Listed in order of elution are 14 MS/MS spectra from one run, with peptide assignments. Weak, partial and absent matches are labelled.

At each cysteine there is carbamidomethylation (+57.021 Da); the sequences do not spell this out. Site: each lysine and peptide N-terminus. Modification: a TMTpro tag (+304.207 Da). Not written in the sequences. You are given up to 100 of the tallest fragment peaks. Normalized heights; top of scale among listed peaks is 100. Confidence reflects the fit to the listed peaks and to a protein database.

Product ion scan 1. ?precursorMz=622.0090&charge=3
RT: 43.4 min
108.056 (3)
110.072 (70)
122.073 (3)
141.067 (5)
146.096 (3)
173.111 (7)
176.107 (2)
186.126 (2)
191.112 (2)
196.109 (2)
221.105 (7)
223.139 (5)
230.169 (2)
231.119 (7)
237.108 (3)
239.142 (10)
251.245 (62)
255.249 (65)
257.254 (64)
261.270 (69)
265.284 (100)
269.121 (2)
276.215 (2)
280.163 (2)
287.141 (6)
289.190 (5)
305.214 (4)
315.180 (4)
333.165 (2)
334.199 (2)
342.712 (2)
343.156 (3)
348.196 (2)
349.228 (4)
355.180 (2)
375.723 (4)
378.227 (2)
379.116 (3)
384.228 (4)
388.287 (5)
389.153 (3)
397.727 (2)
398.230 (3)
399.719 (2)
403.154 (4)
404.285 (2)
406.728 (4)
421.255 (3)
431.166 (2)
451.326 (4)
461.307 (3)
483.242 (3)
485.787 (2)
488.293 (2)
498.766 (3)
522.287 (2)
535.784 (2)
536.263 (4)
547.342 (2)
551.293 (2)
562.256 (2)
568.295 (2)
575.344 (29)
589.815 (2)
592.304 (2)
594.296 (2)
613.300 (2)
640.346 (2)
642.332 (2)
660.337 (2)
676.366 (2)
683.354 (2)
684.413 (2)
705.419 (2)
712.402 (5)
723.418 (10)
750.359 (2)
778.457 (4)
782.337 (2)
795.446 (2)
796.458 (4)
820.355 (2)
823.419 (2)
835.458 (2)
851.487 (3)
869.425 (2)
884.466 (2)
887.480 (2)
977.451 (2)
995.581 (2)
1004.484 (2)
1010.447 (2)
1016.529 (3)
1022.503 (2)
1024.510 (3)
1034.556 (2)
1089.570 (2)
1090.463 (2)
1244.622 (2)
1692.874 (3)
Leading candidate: VGNHTAEGAGTNK
Assignment confidence: 99%
Calculated monoisotopic mass: 1863.0096 Da
Precursor error: -2.4 ppm
Observed mass: 1863.005 Da
Labelled peaks: 451.326 = y1, 723.418 = y4, 851.487 = y6, 404.285 = b1, 461.307 = b2, 575.344 = b3, 712.402 = b4, 535.784 = b8 2+, 705.419 = y4-H2O, 1034.556 = y8-NH3, 568.295 = y9-NH3 2+, 348.196 = b4-NH3 2+, 795.446 = b5-H2O, 398.230 = b5-H2O 2+, 498.766 = b7-NH3 2+, 547.342 = a3, 684.413 = a4, 110.072 = imm. H, 305.214 = tag ion

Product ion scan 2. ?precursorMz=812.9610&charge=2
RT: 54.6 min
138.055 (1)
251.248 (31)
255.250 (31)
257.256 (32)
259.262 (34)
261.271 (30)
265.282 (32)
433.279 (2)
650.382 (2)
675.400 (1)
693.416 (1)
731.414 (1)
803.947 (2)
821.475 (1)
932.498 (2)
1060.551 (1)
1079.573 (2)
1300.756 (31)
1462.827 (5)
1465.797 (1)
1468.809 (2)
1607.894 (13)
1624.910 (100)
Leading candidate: QIEEQQNK
Assignment confidence: 90%
Calculated monoisotopic mass: 1623.9077 Da
Precursor error: -0.2 ppm
Observed mass: 1623.907 Da
Labelled peaks: 693.416 = y3, 821.475 = y4, 1079.573 = y6, 433.279 = b1, 675.400 = b3, 932.498 = b5, 1060.551 = b6, 803.947 = prec-H2O 2+, 1624.910 = prec

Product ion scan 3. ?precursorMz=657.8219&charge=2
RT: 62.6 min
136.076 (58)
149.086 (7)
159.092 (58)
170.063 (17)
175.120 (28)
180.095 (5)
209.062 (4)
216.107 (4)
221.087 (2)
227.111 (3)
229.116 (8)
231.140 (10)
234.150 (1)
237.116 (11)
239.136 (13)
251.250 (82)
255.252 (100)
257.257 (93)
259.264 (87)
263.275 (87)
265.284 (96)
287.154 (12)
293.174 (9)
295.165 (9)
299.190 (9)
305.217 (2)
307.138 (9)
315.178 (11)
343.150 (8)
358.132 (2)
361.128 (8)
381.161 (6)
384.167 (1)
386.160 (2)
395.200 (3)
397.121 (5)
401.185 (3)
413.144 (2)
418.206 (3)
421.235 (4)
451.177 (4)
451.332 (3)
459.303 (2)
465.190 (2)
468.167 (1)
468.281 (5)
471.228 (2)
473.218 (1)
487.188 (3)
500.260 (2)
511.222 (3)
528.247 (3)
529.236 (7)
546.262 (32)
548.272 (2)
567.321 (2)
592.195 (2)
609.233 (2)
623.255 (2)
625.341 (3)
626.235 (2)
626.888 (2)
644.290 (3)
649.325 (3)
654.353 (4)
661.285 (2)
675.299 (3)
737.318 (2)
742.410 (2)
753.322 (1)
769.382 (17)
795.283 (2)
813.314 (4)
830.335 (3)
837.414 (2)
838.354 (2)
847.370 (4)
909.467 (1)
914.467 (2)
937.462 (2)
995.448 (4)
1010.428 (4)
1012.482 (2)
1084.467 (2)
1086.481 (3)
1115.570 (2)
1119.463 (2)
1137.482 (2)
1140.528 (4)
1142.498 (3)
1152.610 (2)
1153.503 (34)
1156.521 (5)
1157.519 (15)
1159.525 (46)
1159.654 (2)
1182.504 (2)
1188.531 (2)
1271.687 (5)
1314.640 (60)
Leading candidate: YWDQNER
Assignment confidence: 95%
Calculated monoisotopic mass: 1313.6325 Da
Precursor error: -2.5 ppm
Observed mass: 1313.629 Da
Labelled peaks: 175.120 = y1, 418.206 = y3, 546.262 = y4, 661.285 = y5, 847.370 = y6, 468.281 = b1, 654.353 = b2, 769.382 = b3, 1140.528 = b6, 401.185 = y3-NH3, 528.247 = y4-H2O, 529.236 = y4-NH3, 830.335 = y6-NH3, 1314.640 = prec, 136.076 = imm. Y, 159.092 = imm. W, 305.217 = tag ion

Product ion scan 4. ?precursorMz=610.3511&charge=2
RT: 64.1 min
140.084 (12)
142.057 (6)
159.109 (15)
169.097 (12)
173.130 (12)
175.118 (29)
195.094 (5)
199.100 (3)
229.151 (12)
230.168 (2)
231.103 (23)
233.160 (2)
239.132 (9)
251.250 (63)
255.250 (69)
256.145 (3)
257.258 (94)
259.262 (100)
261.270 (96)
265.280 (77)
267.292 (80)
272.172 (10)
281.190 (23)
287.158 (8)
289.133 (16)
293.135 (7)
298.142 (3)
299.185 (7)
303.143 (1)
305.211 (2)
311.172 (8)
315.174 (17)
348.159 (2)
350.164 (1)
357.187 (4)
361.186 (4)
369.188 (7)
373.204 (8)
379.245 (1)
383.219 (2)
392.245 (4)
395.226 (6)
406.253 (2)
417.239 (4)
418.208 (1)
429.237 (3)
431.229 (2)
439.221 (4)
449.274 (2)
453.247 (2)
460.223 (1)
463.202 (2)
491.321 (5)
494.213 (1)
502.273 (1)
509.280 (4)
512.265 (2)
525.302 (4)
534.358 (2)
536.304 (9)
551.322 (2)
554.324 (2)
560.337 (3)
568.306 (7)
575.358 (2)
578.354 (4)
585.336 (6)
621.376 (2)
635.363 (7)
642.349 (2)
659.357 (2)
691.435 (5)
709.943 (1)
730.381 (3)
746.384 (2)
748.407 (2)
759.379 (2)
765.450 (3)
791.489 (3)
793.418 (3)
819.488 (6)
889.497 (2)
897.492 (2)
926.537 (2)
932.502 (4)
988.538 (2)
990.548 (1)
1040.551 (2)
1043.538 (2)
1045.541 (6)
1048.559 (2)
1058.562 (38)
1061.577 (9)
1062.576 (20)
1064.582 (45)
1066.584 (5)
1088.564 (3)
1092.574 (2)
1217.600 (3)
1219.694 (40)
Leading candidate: SVSLQEPR
Assignment confidence: 90%
Calculated monoisotopic mass: 1218.6893 Da
Precursor error: -1.3 ppm
Observed mass: 1218.688 Da
Labelled peaks: 175.118 = y1, 272.172 = y2, 642.349 = y5, 392.245 = b1, 491.321 = b2, 578.354 = b3, 691.435 = b4, 819.488 = b5, 560.337 = b3-H2O, 791.489 = a5, 1219.694 = prec

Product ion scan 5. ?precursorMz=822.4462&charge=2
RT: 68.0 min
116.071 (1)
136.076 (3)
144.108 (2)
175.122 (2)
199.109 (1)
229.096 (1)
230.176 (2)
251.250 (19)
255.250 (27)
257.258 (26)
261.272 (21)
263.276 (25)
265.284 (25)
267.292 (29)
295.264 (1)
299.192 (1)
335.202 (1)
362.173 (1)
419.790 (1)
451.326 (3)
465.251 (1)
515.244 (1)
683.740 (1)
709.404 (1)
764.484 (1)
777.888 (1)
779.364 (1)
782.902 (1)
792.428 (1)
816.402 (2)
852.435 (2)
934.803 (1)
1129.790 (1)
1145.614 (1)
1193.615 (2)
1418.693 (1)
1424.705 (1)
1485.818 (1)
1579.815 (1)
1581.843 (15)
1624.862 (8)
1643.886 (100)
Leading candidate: CGQETAELK
Assignment confidence: 90%
Calculated monoisotopic mass: 1642.8846 Da
Precursor error: -4.1 ppm
Observed mass: 1642.878 Da
Labelled peaks: 451.326 = y1, 764.484 = y4, 465.251 = b1, 779.364 = b4, 1643.886 = prec

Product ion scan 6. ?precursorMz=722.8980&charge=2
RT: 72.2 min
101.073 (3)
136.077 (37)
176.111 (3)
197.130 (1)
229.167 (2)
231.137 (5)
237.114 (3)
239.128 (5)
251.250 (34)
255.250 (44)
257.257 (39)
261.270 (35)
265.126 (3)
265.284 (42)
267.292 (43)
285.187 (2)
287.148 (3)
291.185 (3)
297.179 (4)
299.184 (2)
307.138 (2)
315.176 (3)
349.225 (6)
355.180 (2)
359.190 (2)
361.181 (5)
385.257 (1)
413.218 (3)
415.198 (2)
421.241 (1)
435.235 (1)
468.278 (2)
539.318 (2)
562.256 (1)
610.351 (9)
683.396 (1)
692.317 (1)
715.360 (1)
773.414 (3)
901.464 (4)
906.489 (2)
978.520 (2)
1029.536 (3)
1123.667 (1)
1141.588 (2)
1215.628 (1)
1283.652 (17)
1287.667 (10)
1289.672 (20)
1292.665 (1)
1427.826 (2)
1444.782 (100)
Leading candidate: YAAYQQLQR
Assignment confidence: 90%
Calculated monoisotopic mass: 1443.7795 Da
Precursor error: +1.3 ppm
Observed mass: 1443.781 Da
Labelled peaks: 906.489 = y7, 468.278 = b1, 539.318 = b2, 610.351 = b3, 773.414 = b4, 901.464 = b5, 1029.536 = b6, 1444.782 = prec, 136.077 = imm. Y

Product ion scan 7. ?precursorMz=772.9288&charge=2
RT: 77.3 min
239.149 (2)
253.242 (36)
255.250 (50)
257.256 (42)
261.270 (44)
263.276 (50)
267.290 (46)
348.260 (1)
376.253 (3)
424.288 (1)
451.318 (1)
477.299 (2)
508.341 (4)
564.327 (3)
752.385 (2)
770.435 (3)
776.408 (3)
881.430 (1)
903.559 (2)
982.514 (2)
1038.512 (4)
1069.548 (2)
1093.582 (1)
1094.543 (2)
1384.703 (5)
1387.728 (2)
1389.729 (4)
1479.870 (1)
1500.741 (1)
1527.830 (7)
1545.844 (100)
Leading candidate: FANDENVK
Assignment confidence: 85%
Calculated monoisotopic mass: 1543.8492 Da
Precursor error: -3.9 ppm
Observed mass: 1543.843 Da
Labelled peaks: 451.318 = y1, 1093.582 = y7, 752.385 = b4, 881.430 = b5, 1094.543 = b7, 424.288 = a1

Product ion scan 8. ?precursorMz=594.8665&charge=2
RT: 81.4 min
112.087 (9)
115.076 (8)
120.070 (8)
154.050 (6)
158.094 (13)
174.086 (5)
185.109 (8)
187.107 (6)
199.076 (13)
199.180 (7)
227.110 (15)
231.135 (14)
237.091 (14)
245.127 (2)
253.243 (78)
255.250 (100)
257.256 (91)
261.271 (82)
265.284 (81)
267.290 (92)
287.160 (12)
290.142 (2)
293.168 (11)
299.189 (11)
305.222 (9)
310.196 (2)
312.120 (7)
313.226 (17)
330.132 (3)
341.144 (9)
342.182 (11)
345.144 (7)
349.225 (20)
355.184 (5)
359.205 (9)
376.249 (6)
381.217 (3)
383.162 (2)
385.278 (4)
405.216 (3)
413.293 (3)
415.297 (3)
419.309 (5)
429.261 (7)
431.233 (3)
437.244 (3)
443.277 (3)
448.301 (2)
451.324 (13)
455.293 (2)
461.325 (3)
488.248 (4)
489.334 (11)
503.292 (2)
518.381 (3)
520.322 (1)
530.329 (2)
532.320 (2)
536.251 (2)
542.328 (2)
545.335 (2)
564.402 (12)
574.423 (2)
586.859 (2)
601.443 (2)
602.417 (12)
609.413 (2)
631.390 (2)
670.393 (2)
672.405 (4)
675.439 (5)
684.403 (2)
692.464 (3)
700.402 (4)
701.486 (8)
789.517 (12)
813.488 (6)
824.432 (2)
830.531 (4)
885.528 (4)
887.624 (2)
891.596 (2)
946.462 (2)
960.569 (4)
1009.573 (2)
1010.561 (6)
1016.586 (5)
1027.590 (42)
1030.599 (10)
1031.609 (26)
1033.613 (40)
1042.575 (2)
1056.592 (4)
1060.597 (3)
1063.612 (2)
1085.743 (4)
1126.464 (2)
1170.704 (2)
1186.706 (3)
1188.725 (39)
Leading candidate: ALIVEPSR
Assignment confidence: 90%
Calculated monoisotopic mass: 1187.7199 Da
Precursor error: -1.2 ppm
Observed mass: 1187.718 Da
Labelled peaks: 359.205 = y3, 488.248 = y4, 700.402 = y6, 813.488 = y7, 376.249 = b1, 489.334 = b2, 602.417 = b3, 701.486 = b4, 830.531 = b5, 158.094 = y1-NH3, 245.127 = y2-NH3, 342.182 = y3-NH3, 574.423 = a3, 1188.725 = prec, 112.087 = imm. R-NH3

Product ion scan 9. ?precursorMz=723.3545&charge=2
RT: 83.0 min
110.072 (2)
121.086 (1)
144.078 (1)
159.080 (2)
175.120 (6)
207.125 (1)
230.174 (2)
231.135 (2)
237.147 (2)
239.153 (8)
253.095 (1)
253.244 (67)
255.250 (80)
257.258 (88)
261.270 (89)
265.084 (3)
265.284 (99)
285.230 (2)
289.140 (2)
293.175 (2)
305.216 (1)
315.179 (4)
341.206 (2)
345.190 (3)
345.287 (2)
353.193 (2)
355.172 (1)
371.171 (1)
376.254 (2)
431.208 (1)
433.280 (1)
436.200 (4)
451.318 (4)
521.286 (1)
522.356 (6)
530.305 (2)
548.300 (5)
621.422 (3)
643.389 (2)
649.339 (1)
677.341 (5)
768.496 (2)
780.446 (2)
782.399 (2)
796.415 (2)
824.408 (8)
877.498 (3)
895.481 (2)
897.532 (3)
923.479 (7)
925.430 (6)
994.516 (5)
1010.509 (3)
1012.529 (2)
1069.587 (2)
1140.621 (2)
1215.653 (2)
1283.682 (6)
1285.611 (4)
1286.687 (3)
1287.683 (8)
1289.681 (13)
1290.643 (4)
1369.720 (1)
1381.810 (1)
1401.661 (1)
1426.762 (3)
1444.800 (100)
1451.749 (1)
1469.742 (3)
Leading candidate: TDGFGLDTCR
Assignment confidence: 90%
Calculated monoisotopic mass: 1444.6941 Da
Precursor error: +0.2 ppm
Observed mass: 1444.694 Da
Labelled peaks: 175.120 = y1, 436.200 = y3, 925.430 = y8, 521.286 = b2, 782.399 = b5, 895.481 = b6, 1010.509 = b7, 305.216 = tag ion
Probable co-eluting peptide: AGDEFVAK [z=2] - 451.318 = y1, 522.356 = y2, 548.300 = b3, 621.422 = y3, 677.341 = b4, 768.496 = y4, 824.408 = b5, 897.532 = y5, 923.479 = b6, 994.516 = b7, 1069.587 = y7

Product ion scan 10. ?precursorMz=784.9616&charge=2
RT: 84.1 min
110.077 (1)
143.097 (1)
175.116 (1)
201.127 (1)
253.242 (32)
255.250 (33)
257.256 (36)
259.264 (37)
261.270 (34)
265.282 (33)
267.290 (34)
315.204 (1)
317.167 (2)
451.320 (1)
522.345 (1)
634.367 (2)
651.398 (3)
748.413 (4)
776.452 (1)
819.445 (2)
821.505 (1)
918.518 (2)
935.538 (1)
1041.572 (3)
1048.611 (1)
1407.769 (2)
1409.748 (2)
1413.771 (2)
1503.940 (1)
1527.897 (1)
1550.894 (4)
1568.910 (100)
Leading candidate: TDLNAVEAK
Assignment confidence: 90%
Calculated monoisotopic mass: 1567.9067 Da
Precursor error: +1.3 ppm
Observed mass: 1567.909 Da
Labelled peaks: 451.320 = y1, 651.398 = y3, 821.505 = y5, 935.538 = y6, 634.367 = b3, 748.413 = b4, 819.445 = b5, 918.518 = b6, 776.452 = prec-NH3 2+, 1568.910 = prec

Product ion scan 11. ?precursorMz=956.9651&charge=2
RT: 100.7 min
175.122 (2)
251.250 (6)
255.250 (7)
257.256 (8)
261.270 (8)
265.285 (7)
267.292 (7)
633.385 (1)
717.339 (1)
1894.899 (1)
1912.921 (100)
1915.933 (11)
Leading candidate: AGLSPGYMDMGAEPGR
Assignment confidence: 60%
Observed mass: 1911.916 Da
Labelled peaks: 175.122 = y1, 717.339 = y7, 633.385 = b4, 1912.921 = prec

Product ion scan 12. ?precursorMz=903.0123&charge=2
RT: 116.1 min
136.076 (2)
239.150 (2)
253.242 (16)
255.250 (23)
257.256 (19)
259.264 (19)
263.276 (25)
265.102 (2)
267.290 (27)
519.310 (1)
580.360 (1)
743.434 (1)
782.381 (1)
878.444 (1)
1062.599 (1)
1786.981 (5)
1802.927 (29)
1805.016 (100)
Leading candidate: VDIDTTLYEK
Assignment confidence: 90%
Calculated monoisotopic mass: 1804.0115 Da
Precursor error: -0.8 ppm
Observed mass: 1804.010 Da
Labelled peaks: 580.360 = y2, 743.434 = y3, 519.310 = b2, 1062.599 = b7, 1805.016 = prec, 136.076 = imm. Y

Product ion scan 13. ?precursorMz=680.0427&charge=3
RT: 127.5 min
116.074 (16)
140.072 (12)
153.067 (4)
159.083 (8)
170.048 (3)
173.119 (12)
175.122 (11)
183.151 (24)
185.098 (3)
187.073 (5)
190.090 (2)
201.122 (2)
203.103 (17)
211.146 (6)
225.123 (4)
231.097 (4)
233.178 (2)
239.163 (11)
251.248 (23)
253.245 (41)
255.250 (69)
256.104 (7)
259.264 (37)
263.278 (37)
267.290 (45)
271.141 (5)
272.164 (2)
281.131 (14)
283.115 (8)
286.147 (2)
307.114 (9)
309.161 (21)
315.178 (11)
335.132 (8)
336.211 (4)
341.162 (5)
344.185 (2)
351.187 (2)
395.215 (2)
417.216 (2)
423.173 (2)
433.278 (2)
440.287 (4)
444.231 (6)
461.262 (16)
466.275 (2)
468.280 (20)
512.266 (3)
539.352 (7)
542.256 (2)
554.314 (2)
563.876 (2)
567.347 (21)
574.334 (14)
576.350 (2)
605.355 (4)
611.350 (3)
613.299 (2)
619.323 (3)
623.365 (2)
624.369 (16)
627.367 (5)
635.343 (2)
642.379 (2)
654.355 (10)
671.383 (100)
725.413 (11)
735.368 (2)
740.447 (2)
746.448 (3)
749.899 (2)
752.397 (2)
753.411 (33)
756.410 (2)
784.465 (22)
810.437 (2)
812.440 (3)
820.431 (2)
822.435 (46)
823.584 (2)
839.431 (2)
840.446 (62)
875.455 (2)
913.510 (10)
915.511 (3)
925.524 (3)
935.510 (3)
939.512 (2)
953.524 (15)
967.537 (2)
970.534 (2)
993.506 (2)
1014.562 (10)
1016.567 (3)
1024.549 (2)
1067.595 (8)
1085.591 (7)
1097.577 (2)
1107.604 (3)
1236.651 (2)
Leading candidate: YVGESLATELPIGTQR
Assignment confidence: 99%
Calculated monoisotopic mass: 2037.1067 Da
Precursor error: -0.2 ppm
Observed mass: 2037.106 Da
Labelled peaks: 175.122 = y1, 574.334 = y5, 671.383 = y6, 784.465 = y7, 913.510 = y8, 1014.562 = y9, 1085.591 = y10, 468.280 = b1, 567.347 = b2, 624.369 = b3, 753.411 = b4, 840.446 = b5, 953.524 = b6, 1024.549 = b7, 286.147 = y2-NH3, 654.355 = y6-NH3, 1067.595 = y10-H2O, 822.435 = b5-H2O, 935.510 = b6-H2O, 1107.604 = b8-H2O, 1236.651 = b9-H2O, 440.287 = a1, 539.352 = a2, 725.413 = a4, 183.151 = int(LP-CO), 187.073 = int(GE), 201.122 = int(SL), 203.103 = int(TE-CO), 211.146 = int(LP), 231.097 = int(TE), 344.185 = int(TEL)

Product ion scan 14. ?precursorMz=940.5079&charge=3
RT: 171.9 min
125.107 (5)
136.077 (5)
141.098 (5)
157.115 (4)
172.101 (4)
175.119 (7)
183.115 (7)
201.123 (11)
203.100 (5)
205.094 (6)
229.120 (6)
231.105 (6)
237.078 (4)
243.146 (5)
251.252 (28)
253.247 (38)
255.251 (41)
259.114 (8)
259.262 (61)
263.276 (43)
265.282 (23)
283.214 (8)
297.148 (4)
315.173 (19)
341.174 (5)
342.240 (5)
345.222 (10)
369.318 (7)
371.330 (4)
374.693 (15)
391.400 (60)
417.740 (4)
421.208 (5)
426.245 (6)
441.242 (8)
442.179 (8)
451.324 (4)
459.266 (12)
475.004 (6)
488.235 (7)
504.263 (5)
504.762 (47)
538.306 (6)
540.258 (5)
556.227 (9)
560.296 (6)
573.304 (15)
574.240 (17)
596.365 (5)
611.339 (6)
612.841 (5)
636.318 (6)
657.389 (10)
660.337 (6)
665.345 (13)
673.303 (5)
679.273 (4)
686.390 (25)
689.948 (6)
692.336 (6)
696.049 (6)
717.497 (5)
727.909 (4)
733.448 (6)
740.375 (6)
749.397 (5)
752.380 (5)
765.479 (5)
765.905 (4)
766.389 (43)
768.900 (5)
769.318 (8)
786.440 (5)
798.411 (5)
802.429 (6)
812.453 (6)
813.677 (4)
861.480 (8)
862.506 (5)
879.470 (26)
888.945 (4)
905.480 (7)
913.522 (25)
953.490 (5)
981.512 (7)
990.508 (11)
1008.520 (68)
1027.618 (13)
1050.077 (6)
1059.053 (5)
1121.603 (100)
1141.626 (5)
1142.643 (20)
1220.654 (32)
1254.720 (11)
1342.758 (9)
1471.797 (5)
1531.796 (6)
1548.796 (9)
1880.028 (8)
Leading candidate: TSGDTLELVEESLDINLLNNAVR
Assignment confidence: 99%
Calculated monoisotopic mass: 2818.4885 Da
Precursor error: +4.7 ppm
Observed mass: 2818.502 Da
Labelled peaks: 175.119 = y1, 345.222 = y3, 459.266 = y4, 573.304 = y5, 686.390 = y6, 913.522 = y8, 1141.626 = y10, 1254.720 = y11, 665.345 = b4, 766.389 = b5, 879.470 = b6, 1008.520 = b7, 1121.603 = b8, 1220.654 = b9, 861.480 = b6-H2O, 990.508 = b7-H2O

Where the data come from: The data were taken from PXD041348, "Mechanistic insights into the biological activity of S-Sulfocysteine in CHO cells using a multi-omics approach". The specimen is from Cricetulus griseus. Sample details: run type: fraction series; strain: CHO-K1 GS; material: cells; extract: tryptic peptides, high pH reversed-phase fraction; fraction: fraction 2. Proteins were digested with trypsin. Acquisition instrument: timsTOF Pro.